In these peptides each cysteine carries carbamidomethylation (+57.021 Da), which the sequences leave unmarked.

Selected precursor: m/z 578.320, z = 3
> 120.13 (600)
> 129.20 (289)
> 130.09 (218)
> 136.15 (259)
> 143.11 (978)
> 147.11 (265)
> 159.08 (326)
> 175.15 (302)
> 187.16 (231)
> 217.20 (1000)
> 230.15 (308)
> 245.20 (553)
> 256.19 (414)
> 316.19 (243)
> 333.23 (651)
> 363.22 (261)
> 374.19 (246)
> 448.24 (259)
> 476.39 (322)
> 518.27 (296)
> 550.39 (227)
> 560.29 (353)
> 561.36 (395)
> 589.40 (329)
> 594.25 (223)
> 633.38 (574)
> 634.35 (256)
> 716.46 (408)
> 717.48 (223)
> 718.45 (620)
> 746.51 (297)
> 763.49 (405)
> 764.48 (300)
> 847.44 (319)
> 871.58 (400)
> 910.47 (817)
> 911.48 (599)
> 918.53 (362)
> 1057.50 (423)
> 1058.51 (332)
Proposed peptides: {"TQLPYLVATIDETLR": "99%"}
Chemical formula: C78H129N19O25
Bonds covered: 8 of 14
Precursor neutral mass: 1731.938 Da
Stretches of unproven order: T1-Q2, L3-L6, E12-L14
Marked peaks: 136.15 -> immonium Y; 175.15 -> y1; 230.15 -> b2; 374.19 -> y6++; 518.27 -> y4; 633.38 -> y5; 634.35 -> y5 isotope; 716.46 -> b6; 717.48 -> b6 isotope; 746.51 -> y6; 847.44 -> y7; 918.53 -> y8

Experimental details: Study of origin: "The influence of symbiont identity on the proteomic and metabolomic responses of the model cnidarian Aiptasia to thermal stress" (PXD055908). Derived from Exaiptasia diaphana. Experimental condition: material: host tissue fraction (symbionts removed). Protease: trypsin. Fragmentation was carried out by HCD, with Orbitrap Fusion Lumos as the instrument. The fragment scans are low resolution (about ±0.5 m/z).